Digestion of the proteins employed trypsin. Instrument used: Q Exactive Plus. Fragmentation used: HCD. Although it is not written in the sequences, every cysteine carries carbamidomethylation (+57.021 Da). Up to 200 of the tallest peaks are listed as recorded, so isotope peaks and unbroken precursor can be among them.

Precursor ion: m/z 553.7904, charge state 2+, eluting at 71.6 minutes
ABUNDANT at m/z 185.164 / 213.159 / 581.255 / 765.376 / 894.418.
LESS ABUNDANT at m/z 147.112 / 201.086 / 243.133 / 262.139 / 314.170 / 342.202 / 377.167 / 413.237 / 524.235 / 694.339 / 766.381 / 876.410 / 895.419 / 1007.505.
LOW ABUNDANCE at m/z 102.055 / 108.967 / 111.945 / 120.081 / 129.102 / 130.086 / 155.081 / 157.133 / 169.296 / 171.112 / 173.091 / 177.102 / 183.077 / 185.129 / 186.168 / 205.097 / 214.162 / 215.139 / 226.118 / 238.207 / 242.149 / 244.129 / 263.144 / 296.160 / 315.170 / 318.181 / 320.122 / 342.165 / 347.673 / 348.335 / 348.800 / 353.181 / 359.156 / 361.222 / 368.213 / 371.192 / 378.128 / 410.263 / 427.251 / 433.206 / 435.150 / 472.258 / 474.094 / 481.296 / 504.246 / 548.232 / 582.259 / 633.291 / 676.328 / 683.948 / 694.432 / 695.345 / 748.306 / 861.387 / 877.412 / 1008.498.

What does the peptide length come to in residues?
10 residues in total.

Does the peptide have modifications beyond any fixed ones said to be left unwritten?
Nope.

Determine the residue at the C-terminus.
That is lysine (K).

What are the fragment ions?
m/z 147.112: y1 +K
m/z 262.139: y2 +D
m/z 377.167: y3 +D
m/z 524.235: y4 +F
m/z 581.255: y5 +G
m/z 694.339: y6 +L
m/z 347.673: y6(2+)
m/z 765.376: y7 +A
m/z 894.418: y8 +E
m/z 1007.505: y9 +L
m/z 213.159: b2 +VL
m/z 342.202: b3 +E
m/z 413.237: b4 +A
m/z 129.102: y1-18
m/z 130.086: y1-17
m/z 244.129: y2-18
m/z 359.156: y3-18
m/z 676.328: y6-18
m/z 876.410: y8-18
m/z 185.164: a2
m/z 157.133: int AL-28
m/z 171.112: int LG
m/z 173.091: int EA-28
m/z 177.102: int GF-28
m/z 183.077: int EA-18
m/z 185.129: int AL
m/z 201.086: int EA
m/z 205.097: int GF
m/z 215.139: int LE-28
m/z 242.149: int ALG
m/z 243.133: int LE
m/z 296.160: int LEA-18
m/z 314.170: int LEA
m/z 318.181: int LGF
m/z 320.122: int GFD
m/z 371.192: int EALG
m/z 378.128: int FDD
m/z 427.251: int LEAL
m/z 433.206: int LGFD
m/z 435.150: int GFDD
m/z 102.055: imm(E)
m/z 120.081: imm(F)
m/z 186.168: a2 M+1
m/z 214.162: b2 M+1
m/z 263.144: y2 M+1
m/z 315.170: int LEA M+1
m/z 582.259: y5 M+1
m/z 695.345: y6 M+1
m/z 766.381: y7 M+1
m/z 877.412: y8-18 M+1
m/z 895.419: y8 M+1

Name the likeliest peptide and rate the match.
VLEALGFDDK (high)

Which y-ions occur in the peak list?
y1, y2, y3, y4, y5, y6, y7, y8 and y9.

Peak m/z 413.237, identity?
The peak at m/z 413.237 is b4: the first 4 residues (VLEA), charge 1+.